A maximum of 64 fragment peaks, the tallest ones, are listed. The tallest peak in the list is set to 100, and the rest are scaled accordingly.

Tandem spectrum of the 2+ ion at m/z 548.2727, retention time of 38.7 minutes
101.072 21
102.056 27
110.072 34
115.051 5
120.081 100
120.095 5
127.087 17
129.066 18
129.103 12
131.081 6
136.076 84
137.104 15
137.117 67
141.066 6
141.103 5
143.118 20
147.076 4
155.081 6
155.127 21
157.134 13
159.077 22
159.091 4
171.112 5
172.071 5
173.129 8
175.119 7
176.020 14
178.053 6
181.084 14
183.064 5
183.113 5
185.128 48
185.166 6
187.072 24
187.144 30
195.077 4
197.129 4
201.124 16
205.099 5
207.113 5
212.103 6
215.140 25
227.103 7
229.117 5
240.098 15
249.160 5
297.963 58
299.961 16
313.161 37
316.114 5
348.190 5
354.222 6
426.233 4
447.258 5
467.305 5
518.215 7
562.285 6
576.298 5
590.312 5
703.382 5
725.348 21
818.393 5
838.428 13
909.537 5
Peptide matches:
  EQIYDVYR(+10.01) [high]
Modifications: a heavy SILAC label on R8; Calculated monoisotopic mass: 1094.5272 Da; Share of listed intensity explained: 24%; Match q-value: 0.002; Order taken from the database: E1-Q2
Peak labels:
mz,ion
185.128,y1
348.190,y2
447.258,y3
562.285,y4
725.348,y5
838.428,y6
240.098,b2-H2O
102.056,a1
101.072,immonium Q
136.076,immonium Y

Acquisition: Experimental condition: organism: Homo sapiens; hepatitis C virus; strain: Huh7.5; material: cell lysate streptavidin pull-down; extract: biotinylated proteins, streptavidin enrichment, in-gel trypsin digest. Proteins were cut into peptides with trypsin. Data were collected with HCD fragmentation on Q Exactive.